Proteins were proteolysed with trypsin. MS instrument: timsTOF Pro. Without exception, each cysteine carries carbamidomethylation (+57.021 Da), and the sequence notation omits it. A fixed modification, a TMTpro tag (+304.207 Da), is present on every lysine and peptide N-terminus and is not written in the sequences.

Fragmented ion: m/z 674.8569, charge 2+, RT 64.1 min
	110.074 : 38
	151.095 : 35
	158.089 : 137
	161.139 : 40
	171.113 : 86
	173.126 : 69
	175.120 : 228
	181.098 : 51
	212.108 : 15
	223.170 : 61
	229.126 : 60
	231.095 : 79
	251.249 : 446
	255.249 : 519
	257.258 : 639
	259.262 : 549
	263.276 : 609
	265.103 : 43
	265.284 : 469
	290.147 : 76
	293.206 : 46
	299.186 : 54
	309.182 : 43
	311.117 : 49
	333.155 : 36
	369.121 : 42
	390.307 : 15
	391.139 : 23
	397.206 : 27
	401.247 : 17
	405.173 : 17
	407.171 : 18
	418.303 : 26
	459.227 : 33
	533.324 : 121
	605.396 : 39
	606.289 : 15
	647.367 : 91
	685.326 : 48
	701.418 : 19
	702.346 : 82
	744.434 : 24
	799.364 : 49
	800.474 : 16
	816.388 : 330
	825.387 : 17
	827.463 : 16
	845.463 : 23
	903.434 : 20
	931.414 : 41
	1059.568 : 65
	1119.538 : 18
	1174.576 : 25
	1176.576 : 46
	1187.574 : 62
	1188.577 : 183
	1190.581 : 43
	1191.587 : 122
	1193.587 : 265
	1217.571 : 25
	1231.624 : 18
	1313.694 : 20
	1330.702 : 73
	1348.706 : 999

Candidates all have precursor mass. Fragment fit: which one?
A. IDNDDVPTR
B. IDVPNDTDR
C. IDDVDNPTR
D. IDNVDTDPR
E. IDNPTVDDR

Option: E; peptide: IDNPTVDDR. Matched b and y ions: 8 for A, 8 for B, 6 for C, 8 for D and 13 for E.

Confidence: high
Peak labels: precursor 1348.706 | y7 816.388 | y1 175.120 | b2 533.324 | b3 647.367 | y6 702.346 | y2 290.147 | b7 1059.568 | y7-NH3 799.364 | y6-NH3 685.326 | y8 931.414 | b1 418.303 | b8 1174.576 | b4 744.434 | b5 845.463 | y3 405.173 | b5-H2O 827.463 | a1 390.307